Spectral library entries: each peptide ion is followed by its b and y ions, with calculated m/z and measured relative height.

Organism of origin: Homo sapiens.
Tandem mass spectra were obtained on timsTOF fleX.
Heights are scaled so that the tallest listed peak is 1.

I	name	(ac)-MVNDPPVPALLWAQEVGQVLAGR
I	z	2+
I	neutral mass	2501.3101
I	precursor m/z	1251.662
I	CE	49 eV
mz	Rel. Int.	ion
928.521	0.57	y9
963.460	0.44	b9
1056.580	1.00	y10
1076.544	0.54	b10
1127.617	0.67	y11
1426.780	0.73	y13

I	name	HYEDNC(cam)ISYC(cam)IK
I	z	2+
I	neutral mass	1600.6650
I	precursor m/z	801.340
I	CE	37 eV
mz	Rel. Int.	ion
545.199	1.00	b4
932.357	0.21	b7
943.438	0.38	y7
1019.389	0.86	b8
1057.480	0.50	y8

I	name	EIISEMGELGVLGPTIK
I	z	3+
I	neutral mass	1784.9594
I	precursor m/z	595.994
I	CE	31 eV
mz	Rel. Int.	ion
672.366	0.78	y13++
703.333	1.00	b6
889.397	0.72	b8
897.577	0.67	y9
1026.619	0.69	y10
1158.571	0.36	b11

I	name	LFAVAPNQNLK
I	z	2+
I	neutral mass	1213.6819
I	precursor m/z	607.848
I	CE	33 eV
mz	Rel. Int.	ion
784.431	0.05	y7
841.457	0.09	b8
883.500	0.05	y8
954.537	1.00	y9
955.500	0.19	b9
1101.605	0.17	y10

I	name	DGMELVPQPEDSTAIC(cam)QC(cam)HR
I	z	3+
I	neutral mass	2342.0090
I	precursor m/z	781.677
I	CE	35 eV
mz	Rel. Int.	ion
849.870	1.00	y14++
873.382	0.27	y6
899.404	0.75	y15++
955.946	0.60	y16++
1020.467	0.22	y17++

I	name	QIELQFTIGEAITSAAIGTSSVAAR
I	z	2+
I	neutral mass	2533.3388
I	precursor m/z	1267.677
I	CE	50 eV
mz	Rel. Int.	ion
861.479	0.34	y9
932.516	0.45	y10
973.535	1.00	b8
1003.553	0.53	y11
1030.557	0.28	b9
1090.585	0.53	y12

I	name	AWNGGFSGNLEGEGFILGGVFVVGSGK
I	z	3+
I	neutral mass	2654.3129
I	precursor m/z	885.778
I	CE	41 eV
mz	Rel. Int.	ion
720.310	0.18	b7
849.483	0.08	y9
891.374	0.25	b9
906.504	0.21	y10
968.512	0.21	y20++
1004.458	0.23	b10
1012.028	0.31	y21++
1019.588	1.00	y11
1085.563	0.08	y22++
1132.672	0.24	y12
1133.501	0.09	b11
1376.587	0.30	b14

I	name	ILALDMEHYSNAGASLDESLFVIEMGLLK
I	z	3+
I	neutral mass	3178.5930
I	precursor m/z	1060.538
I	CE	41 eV
mz	Rel. Int.	ion
901.425	0.50	b17++
902.538	0.37	y8
947.006	0.16	y18++
1009.462	1.00	b19++
1049.606	0.14	y9
1066.004	0.61	b20++
1139.538	0.54	b21++

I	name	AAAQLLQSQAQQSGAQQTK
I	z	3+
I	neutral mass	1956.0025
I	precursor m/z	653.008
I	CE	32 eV
mz	Rel. Int.	ion
695.339	0.16	y13++
847.427	0.57	y8
872.453	0.90	y16++
907.971	0.26	y17++
911.495	0.32	b9
975.485	1.00	y9
982.532	0.88	b10
1046.522	0.28	y10
1110.590	0.27	b11
1261.613	0.35	y12

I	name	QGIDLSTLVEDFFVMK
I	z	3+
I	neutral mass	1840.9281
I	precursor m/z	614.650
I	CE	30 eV
mz	Rel. Int.	ion
786.385	0.52	y6
915.428	0.78	y7
927.515	0.35	b9
1014.496	0.63	y8
1127.581	1.00	y9

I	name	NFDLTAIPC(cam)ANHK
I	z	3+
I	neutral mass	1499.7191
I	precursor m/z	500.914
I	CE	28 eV
mz	Rel. Int.	ion
726.335	0.71	y6
775.398	1.00	b7
839.419	0.46	y7
872.451	0.56	b8
910.456	0.21	y8

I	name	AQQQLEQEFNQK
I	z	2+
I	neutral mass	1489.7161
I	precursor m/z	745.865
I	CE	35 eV
mz	Rel. Int.	ion
826.405	0.13	b7
922.427	0.14	y7
955.448	0.41	b8
1035.510	1.00	y8
1102.516	0.97	b9